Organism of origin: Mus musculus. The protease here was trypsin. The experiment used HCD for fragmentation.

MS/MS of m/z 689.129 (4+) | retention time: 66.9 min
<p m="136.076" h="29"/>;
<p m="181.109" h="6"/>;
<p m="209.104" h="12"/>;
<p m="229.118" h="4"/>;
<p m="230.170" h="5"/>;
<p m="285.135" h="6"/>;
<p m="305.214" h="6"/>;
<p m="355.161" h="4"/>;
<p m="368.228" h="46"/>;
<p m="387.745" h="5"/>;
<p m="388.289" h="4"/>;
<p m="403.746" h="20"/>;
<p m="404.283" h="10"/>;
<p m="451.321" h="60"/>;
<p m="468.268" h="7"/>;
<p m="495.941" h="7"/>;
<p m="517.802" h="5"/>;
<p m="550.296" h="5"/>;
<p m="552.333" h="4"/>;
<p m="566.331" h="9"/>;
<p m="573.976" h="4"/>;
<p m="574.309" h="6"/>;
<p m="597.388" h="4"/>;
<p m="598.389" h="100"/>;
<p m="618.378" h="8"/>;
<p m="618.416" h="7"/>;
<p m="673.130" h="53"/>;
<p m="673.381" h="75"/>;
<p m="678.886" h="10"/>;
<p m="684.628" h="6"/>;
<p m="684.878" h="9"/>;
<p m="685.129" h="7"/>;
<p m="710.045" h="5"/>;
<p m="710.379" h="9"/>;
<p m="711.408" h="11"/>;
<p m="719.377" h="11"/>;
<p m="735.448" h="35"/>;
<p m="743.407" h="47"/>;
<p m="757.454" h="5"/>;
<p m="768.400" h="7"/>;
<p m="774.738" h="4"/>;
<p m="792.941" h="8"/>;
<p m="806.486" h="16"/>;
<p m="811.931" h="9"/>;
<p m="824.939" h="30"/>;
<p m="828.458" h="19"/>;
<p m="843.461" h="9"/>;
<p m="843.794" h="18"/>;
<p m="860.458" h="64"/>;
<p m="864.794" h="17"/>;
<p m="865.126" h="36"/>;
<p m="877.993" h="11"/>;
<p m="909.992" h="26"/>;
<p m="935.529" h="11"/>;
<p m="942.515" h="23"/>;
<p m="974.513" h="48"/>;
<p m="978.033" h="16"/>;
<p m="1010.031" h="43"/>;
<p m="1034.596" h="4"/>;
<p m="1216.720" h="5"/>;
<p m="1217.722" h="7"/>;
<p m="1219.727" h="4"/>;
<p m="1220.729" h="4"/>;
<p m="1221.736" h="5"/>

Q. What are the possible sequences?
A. (tmtpro)-VVDRPM(ox)LPQEYAVEAHFK(tmtpro) (99%)

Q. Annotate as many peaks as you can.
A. Imm-Y at 136.076, int AH-CO at 181.109, int AH at 209.104, int VE at 229.118, int HF at 285.135, cleaved tag at 305.214, int PQE at 355.161, y3++ at 368.228, b4++ at 387.745, y4++ at 403.746, b1+ at 404.283, y1+ at 451.321, y5++ at 468.268, y6++ at 517.802, b7++ at 566.331, y2+ at 598.389, b3+ at 618.378, prec-CH4SO++++ at 673.130, prec-CH4SO++++ isotope at 673.381, b9++ at 678.886, prec-H2O++++ at 684.628, prec-NH3++++ at 684.878, prec-NH3++++ isotope at 685.129, b16+++ at 719.377, y3+ at 735.448, b10++ at 743.407, b4-NH3+ at 757.454, b17+++ at 768.400, y4+ at 806.486, y11++ at 811.931, b11++ at 824.939, b12++ at 860.458, b13++ at 909.992, y5+ at 935.529, b14++ at 974.513, b15++ at 1010.031, y6+ at 1034.596